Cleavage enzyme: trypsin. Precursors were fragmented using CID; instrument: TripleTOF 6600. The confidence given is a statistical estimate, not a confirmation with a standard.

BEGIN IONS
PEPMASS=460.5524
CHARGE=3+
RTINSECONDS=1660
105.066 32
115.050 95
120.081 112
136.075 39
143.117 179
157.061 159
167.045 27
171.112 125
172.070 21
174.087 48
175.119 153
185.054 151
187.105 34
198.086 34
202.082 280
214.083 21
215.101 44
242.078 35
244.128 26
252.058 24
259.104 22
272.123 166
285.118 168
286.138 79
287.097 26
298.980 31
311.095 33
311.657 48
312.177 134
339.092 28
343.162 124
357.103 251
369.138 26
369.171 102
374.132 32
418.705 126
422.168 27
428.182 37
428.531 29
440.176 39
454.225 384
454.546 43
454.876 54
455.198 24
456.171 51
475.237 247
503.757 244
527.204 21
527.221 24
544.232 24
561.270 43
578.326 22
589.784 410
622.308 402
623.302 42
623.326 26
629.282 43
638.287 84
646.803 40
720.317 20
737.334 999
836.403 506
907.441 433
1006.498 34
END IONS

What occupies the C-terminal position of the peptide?
R = arginine.

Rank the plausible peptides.
SNGDVAVDFYHR - firm

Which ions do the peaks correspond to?
y5 737.334 | y6 836.403 | y7 907.441 | y10++ 589.784 | y4 622.308 | y7++ 454.225 | b2 202.082 | b4-NH3 357.103 | y3 475.237 | y8++ 503.757 | int. VA-CO 143.117 | int. GDV 272.123 | y1 175.119 | b2-NH3 185.054 | y2 312.177 | y6++ 418.705 | int. VA 171.112 | int. GDVA 343.162 | imm F 120.081 | y5++ 369.171 | y11-NH3++ 638.287 | int. DVA 286.138 | parent-NH3+++ 454.876 | b5-NH3 456.171 | a2 174.087 | y4++ 311.657 | int. DV 215.101 | y9++ 561.270 | parent-H2O+++ 454.546 | y11++ 646.803 | imm Y 136.075 | b3-NH3 242.078 | int. DV-CO 187.105 | y8 1006.498 | b4 374.132 | int. NGD 287.097 | b6 544.232 | b3 259.104 | int. NG 172.070 | b6-NH3 527.204

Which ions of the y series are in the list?
y1, y2, y3, y4, y5, y6, y7, y8, y9, y10 and y11.